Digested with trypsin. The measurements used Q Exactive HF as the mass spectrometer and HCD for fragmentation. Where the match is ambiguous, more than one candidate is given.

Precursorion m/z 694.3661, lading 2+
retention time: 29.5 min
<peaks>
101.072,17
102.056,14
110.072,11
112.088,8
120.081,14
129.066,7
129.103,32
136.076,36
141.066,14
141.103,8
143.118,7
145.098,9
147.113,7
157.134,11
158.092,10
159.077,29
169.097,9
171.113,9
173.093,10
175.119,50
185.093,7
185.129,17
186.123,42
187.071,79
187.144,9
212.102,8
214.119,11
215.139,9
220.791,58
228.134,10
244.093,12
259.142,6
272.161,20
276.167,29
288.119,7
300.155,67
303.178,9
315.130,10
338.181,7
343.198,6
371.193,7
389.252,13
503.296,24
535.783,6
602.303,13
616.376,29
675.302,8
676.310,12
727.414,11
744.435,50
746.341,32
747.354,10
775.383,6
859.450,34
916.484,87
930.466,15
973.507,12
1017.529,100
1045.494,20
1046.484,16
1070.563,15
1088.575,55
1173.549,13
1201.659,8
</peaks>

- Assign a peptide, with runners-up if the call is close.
  GELATGDQLNITR (almost certain)

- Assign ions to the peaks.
  101.072 is immonium Q, 102.056 is immonium E, 112.088 is immonium R-17, 145.098 is int. AT-28, 157.134 is int. LA-28, 158.092 is y1-17, 159.077 is a2, 173.093 is int. AT, 175.119 is y1, 185.129 is int. LA, 187.071 is b2, 187.144 is int. IT-28, 215.139 is int. IT, 228.134 is int. LN, 244.093 is int. DQ, 259.142 is y2-17, 272.161 is a3, 276.167 is y2, 300.155 is b3, 343.198 is a4, 371.193 is b4, 389.252 is y3, 503.296 is y4, 535.783 is y10-18^2+, 616.376 is y5, 727.414 is y6-17, 744.435 is y6, 859.450 is y7, 916.484 is y8, 1017.529 is y9, 1070.563 is y10-18, 1088.575 is y10, 1201.659 is y11

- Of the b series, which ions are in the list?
  b2, b3 and b4.